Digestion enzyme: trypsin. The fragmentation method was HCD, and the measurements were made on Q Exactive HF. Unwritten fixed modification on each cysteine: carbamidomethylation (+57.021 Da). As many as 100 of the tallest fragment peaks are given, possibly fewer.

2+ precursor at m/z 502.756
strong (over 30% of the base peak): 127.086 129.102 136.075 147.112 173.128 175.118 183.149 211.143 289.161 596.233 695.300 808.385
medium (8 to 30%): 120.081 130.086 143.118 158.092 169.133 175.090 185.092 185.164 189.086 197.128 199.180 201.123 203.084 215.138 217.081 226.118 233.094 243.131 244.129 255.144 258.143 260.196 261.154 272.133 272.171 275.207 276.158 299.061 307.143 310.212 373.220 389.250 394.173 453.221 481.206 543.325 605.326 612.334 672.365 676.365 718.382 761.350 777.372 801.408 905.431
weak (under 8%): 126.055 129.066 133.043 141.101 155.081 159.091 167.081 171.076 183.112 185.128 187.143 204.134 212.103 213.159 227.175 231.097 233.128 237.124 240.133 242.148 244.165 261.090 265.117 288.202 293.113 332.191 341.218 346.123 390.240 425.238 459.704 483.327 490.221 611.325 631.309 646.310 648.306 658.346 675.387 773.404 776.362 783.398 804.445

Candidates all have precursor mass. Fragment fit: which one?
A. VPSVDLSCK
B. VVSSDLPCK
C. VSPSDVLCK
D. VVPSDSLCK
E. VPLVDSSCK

Option: E; peptide: VPLVDSSCK. Ion matches (b and y): 7 for A, 4 for B, 4 for C, 4 for D and 11 for E.

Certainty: 99%
Annotation:
129.102  y1-H2O
130.086  y1-NH3
133.043  imm(C(cam))
147.112  y1
169.133  a2
197.128  b2
307.143  y2
310.212  b3
394.173  y3
425.238  internal-PLVD
453.221  y8^2
481.206  y4
596.233  y5
695.300  y6
808.385  y7
905.431  y8
Looks chimeric with: AMEEGLTPR [z=2] - y1 175.118, b2 203.084, y2 272.171, y3 373.220, y5 543.325, y6 672.365, y7 801.408